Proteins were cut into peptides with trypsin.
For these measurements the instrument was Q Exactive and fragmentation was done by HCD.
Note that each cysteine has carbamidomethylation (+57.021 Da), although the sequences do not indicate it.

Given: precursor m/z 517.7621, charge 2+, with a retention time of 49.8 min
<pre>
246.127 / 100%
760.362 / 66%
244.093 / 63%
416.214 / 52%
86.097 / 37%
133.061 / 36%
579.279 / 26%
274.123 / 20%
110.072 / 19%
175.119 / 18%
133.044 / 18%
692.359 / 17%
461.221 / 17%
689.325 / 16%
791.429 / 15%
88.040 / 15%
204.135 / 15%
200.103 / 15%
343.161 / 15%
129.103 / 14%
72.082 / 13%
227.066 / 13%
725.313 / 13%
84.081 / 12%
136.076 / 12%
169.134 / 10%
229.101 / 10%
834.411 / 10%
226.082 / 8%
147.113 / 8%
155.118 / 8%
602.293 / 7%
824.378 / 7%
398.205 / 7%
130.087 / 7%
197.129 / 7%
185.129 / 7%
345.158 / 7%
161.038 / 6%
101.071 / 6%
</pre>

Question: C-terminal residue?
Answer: Lysine, written K.

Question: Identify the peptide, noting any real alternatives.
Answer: DQVIYPDGK 99%

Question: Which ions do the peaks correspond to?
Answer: 72.082 imm V | 84.081 imm K-NH3 | 86.097 imm L/I | 88.040 a1 | 101.071 imm Q | 129.103 y1-H2O | 130.087 y1-NH3 | 136.076 imm Y | 147.113 y1 | 204.135 y2 | 226.082 b2-H2O | 227.066 b2-NH3 | 244.093 b2 | 343.161 b3 | 398.205 y4-H2O | 416.214 y4 | 579.279 y5 | 692.359 y6 | 791.429 y7
Probably mixed in: CIASTYYR (2+), giving 175.119 y1 | 274.123 b2 | 345.158 b3 | 602.293 y4 | 689.325 y5 | 760.362 y6